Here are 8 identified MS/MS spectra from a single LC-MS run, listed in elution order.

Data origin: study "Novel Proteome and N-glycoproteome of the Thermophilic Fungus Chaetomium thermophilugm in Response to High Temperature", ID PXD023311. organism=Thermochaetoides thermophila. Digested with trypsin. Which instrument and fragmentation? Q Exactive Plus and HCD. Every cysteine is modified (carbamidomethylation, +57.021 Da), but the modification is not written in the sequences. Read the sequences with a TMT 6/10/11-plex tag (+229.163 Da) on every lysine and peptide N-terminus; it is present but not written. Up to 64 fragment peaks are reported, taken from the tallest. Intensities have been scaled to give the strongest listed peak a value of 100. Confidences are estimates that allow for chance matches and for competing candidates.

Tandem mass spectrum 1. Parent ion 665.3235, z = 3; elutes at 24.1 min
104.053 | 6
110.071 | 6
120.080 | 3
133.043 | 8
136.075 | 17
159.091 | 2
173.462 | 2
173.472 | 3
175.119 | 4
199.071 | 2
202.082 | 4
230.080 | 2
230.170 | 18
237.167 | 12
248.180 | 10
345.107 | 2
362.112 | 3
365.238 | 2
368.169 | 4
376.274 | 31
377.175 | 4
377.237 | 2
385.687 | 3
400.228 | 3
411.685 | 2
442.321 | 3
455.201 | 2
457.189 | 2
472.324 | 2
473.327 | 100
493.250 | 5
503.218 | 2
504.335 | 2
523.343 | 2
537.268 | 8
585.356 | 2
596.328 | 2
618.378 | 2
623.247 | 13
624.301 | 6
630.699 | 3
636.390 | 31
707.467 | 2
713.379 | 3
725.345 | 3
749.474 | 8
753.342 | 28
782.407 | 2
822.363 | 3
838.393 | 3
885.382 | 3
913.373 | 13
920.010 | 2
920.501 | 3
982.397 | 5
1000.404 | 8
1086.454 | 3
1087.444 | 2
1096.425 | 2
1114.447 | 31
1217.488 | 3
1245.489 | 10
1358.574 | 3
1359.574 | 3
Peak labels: 376.274 is y1; 473.327 is y2; 237.167 is y2++; 636.390 is y3; 749.474 is y4; 377.237 is b1; 537.268 is b2; 624.301 is b3; 753.342 is b4; 913.373 is b5; 1000.404 is b6; 1114.447 is b7; 1245.489 is b8; 1358.574 is b9; 618.378 is y3-H2O; 982.397 is b6-H2O; 725.345 is a4; 885.382 is a5; 1086.454 is a7; 1217.488 is a8; 202.082 is int(SN); 362.112 is int(CSN); 104.053 is immonium M; 120.080 is immonium F; 133.043 is immonium C(cam); 136.075 is immonium Y; 230.170 is whole tag; 1359.574 is b9 isotope
Best candidate: FCSECSNMLYPK (high, 99%)

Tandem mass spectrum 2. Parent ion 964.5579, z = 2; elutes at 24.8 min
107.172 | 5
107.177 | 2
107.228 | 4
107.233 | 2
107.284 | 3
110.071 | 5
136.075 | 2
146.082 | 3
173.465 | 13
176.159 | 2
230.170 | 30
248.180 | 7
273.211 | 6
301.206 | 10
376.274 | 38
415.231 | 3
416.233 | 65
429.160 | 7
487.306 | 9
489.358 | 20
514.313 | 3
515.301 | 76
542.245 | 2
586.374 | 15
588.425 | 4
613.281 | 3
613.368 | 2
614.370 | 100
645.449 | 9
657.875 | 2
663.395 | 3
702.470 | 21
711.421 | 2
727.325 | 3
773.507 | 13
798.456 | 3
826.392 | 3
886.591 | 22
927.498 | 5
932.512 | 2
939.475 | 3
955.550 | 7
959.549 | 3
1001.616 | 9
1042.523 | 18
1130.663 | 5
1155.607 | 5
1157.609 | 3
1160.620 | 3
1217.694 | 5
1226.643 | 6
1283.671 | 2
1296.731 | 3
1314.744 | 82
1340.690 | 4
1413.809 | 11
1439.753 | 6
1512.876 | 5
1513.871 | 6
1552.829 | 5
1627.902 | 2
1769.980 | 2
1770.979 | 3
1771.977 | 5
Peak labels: 376.274 is y1; 489.358 is y2; 588.425 is y3; 645.449 is y4; 702.470 is y5; 773.507 is y6; 886.591 is y7; 1001.616 is y8; 1130.663 is y9; 1217.694 is y10; 1314.744 is y11; 657.875 is y11++; 1413.809 is y12; 1512.876 is y13; 1627.902 is y14; 301.206 is b1; 416.233 is b2; 515.301 is b3; 614.370 is b4; 711.421 is b5; 798.456 is b6; 927.498 is b7; 1042.523 is b8; 1155.607 is b9; 1226.643 is b10; 1283.671 is b11; 1340.690 is b12; 1439.753 is b13; 1552.829 is b14; 1296.731 is y11-H2O; 273.211 is a1; 487.306 is a3; 586.374 is a4; 955.550 is precursor-H2O++; 429.160 is int(PSED); 542.245 is int(PSEDL); 613.281 is int(PSEDLA); 230.170 is whole tag; 1513.871 is y13 isotope
Best candidate: ADVVPSEDLAGGVIK (high, 99%)

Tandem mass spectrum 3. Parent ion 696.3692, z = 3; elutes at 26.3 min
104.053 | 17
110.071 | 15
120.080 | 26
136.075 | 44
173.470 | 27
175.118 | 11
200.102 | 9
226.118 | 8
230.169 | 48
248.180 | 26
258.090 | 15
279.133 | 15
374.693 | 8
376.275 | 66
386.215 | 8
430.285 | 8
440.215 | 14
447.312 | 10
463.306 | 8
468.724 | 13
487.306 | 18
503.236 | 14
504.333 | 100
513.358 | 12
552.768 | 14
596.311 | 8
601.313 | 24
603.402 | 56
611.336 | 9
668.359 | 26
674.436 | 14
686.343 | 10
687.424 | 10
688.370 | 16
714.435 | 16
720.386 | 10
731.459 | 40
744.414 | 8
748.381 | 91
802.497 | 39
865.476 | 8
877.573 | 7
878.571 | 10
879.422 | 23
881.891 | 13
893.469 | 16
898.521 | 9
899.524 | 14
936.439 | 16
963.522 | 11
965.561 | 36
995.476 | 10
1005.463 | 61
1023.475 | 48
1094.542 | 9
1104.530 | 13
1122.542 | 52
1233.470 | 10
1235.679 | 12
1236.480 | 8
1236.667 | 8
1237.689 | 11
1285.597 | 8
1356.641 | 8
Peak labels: 376.275 is y1; 504.333 is y2; 603.402 is y3; 731.459 is y4; 802.497 is y5; 965.561 is y6; 601.313 is b5; 748.381 is b6; 879.422 is b7; 936.439 is b8; 1023.475 is b9; 1122.542 is b10; 1285.597 is b11; 1356.641 is b12; 487.306 is y2-NH3; 714.435 is y4-NH3; 1005.463 is b9-H2O; 1104.530 is b10-H2O; 720.386 is a6; 995.476 is a9; 1094.542 is a10; 200.102 is int(AQ); 104.053 is immonium M; 120.080 is immonium F; 136.075 is immonium Y; 230.169 is whole tag
Best candidate: AGGEGFMGSVYAQVQK (high, 99%)

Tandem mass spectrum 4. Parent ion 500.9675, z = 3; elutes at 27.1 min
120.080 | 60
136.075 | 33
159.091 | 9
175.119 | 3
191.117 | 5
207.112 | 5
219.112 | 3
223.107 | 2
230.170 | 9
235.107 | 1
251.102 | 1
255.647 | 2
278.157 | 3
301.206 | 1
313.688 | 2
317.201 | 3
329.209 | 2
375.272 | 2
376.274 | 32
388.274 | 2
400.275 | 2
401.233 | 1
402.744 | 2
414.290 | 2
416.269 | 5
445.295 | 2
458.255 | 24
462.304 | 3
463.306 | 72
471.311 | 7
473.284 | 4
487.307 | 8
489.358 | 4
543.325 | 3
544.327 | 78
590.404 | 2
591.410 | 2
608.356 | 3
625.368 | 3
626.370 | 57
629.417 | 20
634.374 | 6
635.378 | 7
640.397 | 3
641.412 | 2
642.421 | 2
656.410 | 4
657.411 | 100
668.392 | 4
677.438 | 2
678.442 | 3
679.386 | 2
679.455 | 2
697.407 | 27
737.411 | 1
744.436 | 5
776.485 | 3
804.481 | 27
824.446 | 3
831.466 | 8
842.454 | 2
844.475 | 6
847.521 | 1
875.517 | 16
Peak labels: 376.274 is y1; 463.306 is y2; 626.370 is y3; 313.688 is y3++; 697.407 is y4; 844.475 is y5; 317.201 is b1; 416.269 is b2; 487.307 is b3; 544.327 is b4; 657.411 is b5; 804.481 is b6; 875.517 is b7; 445.295 is y2-H2O; 608.356 is y3-H2O; 388.274 is a2; 629.417 is a5; 776.485 is a6; 847.521 is a7; 191.117 is int(FA-CO); 207.112 is int(AY-CO); 219.112 is int(FA); 223.107 is int(YS-CO); 235.107 is int(AY); 251.102 is int(YS); 120.080 is immonium F; 136.075 is immonium Y; 230.170 is whole tag
Best candidate: SVAGIFAYSK (fairly high, 90%)
Probably co-isolated: AVAYWSTLK, charge 3, m/z 499.63; its peaks: 400.275 is b2; 471.311 is b3; 489.358 is y2; 590.404 is y3; 634.374 is b4; 677.438 is y4

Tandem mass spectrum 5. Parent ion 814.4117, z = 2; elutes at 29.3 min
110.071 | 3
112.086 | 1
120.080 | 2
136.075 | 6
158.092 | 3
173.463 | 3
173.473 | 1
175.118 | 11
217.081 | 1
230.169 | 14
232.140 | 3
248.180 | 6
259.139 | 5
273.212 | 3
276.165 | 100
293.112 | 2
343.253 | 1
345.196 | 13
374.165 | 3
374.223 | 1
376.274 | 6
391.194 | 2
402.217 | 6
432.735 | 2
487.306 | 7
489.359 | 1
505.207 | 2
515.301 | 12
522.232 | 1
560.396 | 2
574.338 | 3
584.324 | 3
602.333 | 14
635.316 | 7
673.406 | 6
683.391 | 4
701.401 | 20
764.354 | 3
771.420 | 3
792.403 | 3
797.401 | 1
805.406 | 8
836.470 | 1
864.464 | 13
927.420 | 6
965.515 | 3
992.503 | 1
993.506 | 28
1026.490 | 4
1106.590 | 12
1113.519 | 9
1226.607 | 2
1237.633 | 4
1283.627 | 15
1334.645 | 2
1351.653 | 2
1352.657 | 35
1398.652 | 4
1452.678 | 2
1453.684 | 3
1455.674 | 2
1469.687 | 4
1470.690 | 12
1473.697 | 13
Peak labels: 175.118 is y1; 276.165 is y2; 391.194 is y3; 522.232 is y4; 635.316 is y5; 764.354 is y6; 927.420 is y7; 1026.490 is y8; 1113.519 is y9; 1226.607 is y10; 1283.627 is y11; 345.196 is b1; 402.217 is b2; 515.301 is b3; 602.333 is b4; 701.401 is b5; 864.464 is b6; 993.506 is b7; 1106.590 is b8; 1237.633 is b9; 1352.657 is b10; 158.092 is y1-NH3; 259.139 is y2-NH3; 374.165 is y3-NH3; 505.207 is y4-NH3; 584.324 is b4-H2O; 683.391 is b5-H2O; 1334.645 is b10-H2O; 374.223 is a2; 487.306 is a3; 574.338 is a4; 673.406 is a5; 836.470 is a6; 965.515 is a7; 805.406 is precursor-H2O++; 217.081 is int(DT); 293.112 is int(YE); 112.086 is immonium R-NH3; 136.075 is immonium Y; 230.169 is whole tag
Best candidate: DGLSVYELMDTR (high, 99%)

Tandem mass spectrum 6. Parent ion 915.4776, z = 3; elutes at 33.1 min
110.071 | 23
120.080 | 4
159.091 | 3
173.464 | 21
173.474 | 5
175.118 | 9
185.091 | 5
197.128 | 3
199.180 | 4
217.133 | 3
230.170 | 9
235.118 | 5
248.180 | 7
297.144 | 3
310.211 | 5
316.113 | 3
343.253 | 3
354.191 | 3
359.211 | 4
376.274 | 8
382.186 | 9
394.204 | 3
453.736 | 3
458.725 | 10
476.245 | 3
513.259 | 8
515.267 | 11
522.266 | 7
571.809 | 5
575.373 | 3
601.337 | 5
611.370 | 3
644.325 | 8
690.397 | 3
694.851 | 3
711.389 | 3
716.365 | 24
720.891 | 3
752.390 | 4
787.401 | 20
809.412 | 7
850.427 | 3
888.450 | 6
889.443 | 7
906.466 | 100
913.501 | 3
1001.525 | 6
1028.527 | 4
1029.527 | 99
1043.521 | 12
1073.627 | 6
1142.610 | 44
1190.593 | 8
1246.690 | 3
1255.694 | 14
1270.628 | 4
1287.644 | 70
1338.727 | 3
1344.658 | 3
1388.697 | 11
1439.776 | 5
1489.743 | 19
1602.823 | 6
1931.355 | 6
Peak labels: 175.118 is y1; 476.245 is y4; 752.390 is y6; 809.412 is y7; 906.466 is y8; 453.736 is y8++; 1043.521 is y9; 522.266 is y9++; 1190.593 is y10; 1287.644 is y11; 644.325 is y11++; 1388.697 is y12; 694.851 is y12++; 1489.743 is y13; 1602.823 is y14; 359.211 is b1; 601.337 is b3; 716.365 is b4; 787.401 is b5; 1029.527 is b7; 1142.610 is b8; 1255.694 is b9; 888.450 is y8-H2O; 889.443 is y8-NH3; 513.259 is y9-H2O++; 1270.628 is y11-NH3; 1338.727 is b10-H2O; 1439.776 is b11-H2O; 235.118 is int(HP); 316.113 is int(EDA); 382.186 is int(PFH); 110.071 is immonium H; 120.080 is immonium F; 230.170 is whole tag
Best candidate: ELEDAEIIITTPFHPGYLTAER (high, 99%)

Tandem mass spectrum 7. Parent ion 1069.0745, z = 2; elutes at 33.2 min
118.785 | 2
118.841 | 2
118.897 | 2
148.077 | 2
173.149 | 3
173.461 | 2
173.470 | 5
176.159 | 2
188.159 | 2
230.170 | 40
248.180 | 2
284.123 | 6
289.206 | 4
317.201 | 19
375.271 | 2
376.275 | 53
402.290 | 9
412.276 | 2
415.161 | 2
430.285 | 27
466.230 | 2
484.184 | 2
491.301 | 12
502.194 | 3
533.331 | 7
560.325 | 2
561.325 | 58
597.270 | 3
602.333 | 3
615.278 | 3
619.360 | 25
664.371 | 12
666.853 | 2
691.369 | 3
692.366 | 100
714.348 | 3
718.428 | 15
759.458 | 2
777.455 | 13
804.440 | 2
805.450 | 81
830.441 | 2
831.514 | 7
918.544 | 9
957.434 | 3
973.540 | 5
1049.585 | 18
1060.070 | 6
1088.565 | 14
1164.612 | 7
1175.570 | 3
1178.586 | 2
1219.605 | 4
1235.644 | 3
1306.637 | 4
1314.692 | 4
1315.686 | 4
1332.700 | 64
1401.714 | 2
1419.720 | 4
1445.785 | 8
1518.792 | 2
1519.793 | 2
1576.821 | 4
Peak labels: 376.275 is y1; 491.301 is y2; 619.360 is y3; 718.428 is y4; 831.514 is y5; 918.544 is y6; 1049.585 is y7; 1164.612 is y8; 1235.644 is y9; 1332.700 is y10; 666.853 is y10++; 1445.785 is y11; 1576.821 is y12; 317.201 is b1; 430.285 is b2; 561.325 is b3; 692.366 is b4; 805.450 is b5; 973.540 is b7; 1088.565 is b8; 1219.605 is b9; 1306.637 is b10; 1419.720 is b11; 1518.792 is b12; 602.333 is y3-NH3; 1314.692 is y10-H2O; 412.276 is b2-H2O; 1401.714 is b11-H2O; 289.206 is a1; 402.290 is a2; 533.331 is a3; 664.371 is a4; 777.455 is a5; 1060.070 is precursor-H2O++; 284.123 is int(PAD); 415.161 is int(PADM); 502.194 is int(PADMS); 615.278 is int(PADMSL); 230.170 is whole tag; 1315.686 is y10-H2O isotope; 1519.793 is b12 isotope
Best candidate: SLMMLPADMSLVQDK (high, 99%)

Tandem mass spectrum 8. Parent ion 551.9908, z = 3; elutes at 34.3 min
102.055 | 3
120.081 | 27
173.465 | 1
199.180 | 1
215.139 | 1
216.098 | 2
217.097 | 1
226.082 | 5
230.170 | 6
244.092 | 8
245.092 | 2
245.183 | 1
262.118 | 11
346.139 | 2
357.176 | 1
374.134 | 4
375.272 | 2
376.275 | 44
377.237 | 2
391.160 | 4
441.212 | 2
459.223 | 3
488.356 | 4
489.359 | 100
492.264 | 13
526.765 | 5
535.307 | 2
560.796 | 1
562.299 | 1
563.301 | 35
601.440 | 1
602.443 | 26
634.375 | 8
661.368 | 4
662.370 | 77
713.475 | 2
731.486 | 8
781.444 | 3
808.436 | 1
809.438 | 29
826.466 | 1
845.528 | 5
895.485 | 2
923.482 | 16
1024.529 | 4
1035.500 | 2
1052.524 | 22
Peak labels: 376.275 is y1; 489.359 is y2; 245.183 is y2++; 602.443 is y3; 731.486 is y4; 845.528 is y5; 377.237 is b1; 492.264 is b2; 563.301 is b3; 662.370 is b4; 809.438 is b5; 923.482 is b6; 1052.524 is b7; 713.475 is y4-H2O; 1035.500 is b7-NH3; 535.307 is a3; 634.375 is a4; 781.444 is a5; 895.485 is a6; 1024.529 is a7; 216.098 is int(NE-CO); 226.082 is int(NE-H2O); 244.092 is int(NE); 262.118 is int(FN); 357.176 is int(NEI); 391.160 is int(FNE); 102.055 is immonium E; 120.081 is immonium F; 230.170 is whole tag
Best candidate: FDAVFNEILK (high, 99%)